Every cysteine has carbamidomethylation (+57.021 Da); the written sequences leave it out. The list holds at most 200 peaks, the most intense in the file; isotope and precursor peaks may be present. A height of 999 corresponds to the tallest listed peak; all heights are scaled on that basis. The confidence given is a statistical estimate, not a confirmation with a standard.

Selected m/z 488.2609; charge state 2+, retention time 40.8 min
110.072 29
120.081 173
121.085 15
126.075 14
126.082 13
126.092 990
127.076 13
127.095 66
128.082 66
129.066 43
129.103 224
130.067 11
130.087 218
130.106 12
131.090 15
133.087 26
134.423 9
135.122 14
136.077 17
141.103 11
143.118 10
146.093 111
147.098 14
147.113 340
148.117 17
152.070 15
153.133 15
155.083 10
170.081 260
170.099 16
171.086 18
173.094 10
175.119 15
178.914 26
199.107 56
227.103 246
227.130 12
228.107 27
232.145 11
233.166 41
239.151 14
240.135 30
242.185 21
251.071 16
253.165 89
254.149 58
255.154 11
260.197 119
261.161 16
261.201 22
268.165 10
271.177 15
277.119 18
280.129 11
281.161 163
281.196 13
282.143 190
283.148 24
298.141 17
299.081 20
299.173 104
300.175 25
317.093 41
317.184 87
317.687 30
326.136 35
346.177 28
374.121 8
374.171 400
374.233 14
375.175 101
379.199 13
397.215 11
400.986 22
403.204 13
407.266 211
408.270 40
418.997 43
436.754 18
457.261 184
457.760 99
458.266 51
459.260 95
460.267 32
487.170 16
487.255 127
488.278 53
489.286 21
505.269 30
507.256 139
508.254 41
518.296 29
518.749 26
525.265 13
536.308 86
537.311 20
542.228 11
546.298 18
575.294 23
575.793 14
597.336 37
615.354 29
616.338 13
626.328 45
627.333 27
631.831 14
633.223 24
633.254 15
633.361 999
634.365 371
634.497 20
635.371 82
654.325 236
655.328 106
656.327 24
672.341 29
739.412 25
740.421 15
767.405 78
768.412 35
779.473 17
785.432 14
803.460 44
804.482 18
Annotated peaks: immonium F = 120.08, immonium F isotope = 121.09, y1-H2O = 129.10, y1-NH3 = 130.09, y1-H2O isotope = 130.11, y1-NH3 isotope = 131.09, y1 = 147.11, y1 isotope = 148.12, y2-H2O = 242.19, y2 = 260.20, y2 isotope = 261.20, y5 2+ = 317.18, y5 2+ isotope = 317.69, b2-NH3 = 326.14, internal PEF = 374.17, internal PEF isotope = 375.18, y3 = 407.27, y3 isotope = 408.27, internal PEFL = 487.26, y4-H2O = 518.30, y4 = 536.31, y4 isotope = 537.31, y5-H2O = 615.35, y5-NH3 = 616.34, y5 = 633.36, y5 isotope = 634.37, y5 2nd isotope = 635.37
Proposed sequence: QK(mal)PEFLK (confident, 99%)
Elemental formula: C45H70N10O14
Mass error: -0.1 ppm
Share of listed intensity explained: 44%
Cleavages seen: 5 of 6
Neutral mass: 974.507 Da

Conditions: Organism(s): Mus musculus. The sample: material: liver; genotype: Acsf3 knockdown (sh-Acsf3); time: 21 hour; extract: anti-malonyl-lysine antibody enrichment; spike-in: heavy SILAC liver reference mix. Proteins were proteolysed with trypsin. MS instrument: Orbitrap Exploris 480 | fragmentation: HCD.